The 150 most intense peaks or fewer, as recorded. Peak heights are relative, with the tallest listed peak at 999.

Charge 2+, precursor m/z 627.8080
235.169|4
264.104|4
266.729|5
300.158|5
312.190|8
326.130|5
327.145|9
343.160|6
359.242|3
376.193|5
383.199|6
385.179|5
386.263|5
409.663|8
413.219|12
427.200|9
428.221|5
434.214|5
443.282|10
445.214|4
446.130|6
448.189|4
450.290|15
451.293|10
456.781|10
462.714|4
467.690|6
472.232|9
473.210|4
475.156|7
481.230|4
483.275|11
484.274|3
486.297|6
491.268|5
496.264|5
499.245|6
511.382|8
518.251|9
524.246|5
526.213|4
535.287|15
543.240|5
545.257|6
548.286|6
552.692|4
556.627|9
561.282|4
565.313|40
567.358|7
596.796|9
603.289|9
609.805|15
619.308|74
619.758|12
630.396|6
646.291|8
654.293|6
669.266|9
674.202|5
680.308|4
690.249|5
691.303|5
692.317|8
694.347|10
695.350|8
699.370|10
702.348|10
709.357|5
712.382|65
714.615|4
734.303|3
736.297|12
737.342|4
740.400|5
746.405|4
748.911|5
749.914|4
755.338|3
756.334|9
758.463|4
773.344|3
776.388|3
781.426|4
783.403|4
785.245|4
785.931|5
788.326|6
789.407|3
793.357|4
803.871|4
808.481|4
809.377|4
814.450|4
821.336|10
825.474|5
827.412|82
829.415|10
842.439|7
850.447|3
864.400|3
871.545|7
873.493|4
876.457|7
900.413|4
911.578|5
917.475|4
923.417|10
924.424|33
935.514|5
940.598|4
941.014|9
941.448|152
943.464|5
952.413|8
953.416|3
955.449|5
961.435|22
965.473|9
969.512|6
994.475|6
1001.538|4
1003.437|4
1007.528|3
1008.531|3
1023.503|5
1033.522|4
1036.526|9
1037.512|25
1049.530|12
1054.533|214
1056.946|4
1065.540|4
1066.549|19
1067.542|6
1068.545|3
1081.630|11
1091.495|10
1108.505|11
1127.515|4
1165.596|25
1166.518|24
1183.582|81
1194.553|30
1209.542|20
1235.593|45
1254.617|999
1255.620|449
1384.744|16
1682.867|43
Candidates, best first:
* AELNDFDRFK [0.99]
Modified residues: none
Chemical formula: C56H83N15O18
Calculated monoisotopic mass: 1253.6041 Da
Matched intensity: 71%
Cleavages seen: 9 of 9
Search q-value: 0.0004
Organism: Phytophthora nicotianae
Measured neutral mass: 1253.601 Da
Order taken from the database: none
Fragment matches:
b4	428.221
y3	450.290
y3 isotope	451.293
y7-NH3²⁺	462.714
b8²⁺	481.230
b5-NH3	526.213
b5	543.240
y4-NH3	548.286
y4	565.313
parent-NH3²⁺	619.308
y5	712.382
b7-NH3	788.326
y6	827.412
y7-NH3	924.424
y7	941.448
b8	961.435
y8-H2O	1036.526
y8-NH3	1037.512
y8	1054.533
b9-NH3	1091.495
b9	1108.505
y9	1183.582
parent	1254.617
parent isotope	1255.620

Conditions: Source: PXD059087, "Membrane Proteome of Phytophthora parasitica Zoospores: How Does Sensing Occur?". Sample organism: Phytophthora nicotianae. Conditions of this sample: material: zoospore flagella membrane fraction; time: zoospore stage; medium: V8 liquid medium, then 2% water agar for 7 days, zoospores released in water; extract: membrane-enriched (Mem-PER), SDS-PAGE gel band in-gel tryptic digest. The protein sample was treated with trypsin for digestion. The mass spectrometer used for acquisition was timsTOF Pro.